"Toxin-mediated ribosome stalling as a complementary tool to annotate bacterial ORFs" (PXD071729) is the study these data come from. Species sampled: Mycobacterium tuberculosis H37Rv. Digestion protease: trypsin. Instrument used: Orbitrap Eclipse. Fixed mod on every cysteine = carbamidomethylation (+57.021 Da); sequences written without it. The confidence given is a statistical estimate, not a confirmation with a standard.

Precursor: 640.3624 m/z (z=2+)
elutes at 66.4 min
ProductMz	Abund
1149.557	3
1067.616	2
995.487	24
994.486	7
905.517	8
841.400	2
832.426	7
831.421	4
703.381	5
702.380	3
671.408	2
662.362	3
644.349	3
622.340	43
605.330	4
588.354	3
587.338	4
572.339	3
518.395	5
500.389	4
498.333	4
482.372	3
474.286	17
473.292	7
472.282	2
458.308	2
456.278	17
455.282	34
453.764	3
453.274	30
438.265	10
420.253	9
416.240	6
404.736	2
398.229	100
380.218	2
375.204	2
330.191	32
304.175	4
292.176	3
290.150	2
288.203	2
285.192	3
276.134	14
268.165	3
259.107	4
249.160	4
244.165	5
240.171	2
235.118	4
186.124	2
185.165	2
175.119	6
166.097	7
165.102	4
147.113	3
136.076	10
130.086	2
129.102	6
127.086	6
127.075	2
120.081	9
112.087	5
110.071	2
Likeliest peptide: FQVPHVVASAPK, fairly high
Modifications: none | Elemental formula: C60H94N16O15 | Organism: Mycobacterium tuberculosis | Observed mass: 1278.710 Da | Residues whose order the peaks leave open: F1-Q2, V7-A10
Marked peaks:
ion	m/z
imm H	110.071
imm F	120.081
y1-H2O	129.102
y1-NH3	130.086
y1	147.113
y2	244.165
b2-NH3	259.107
b2	276.134
b3	375.204
y8^2+	404.736
y6	572.339
y7	671.408
y9	905.517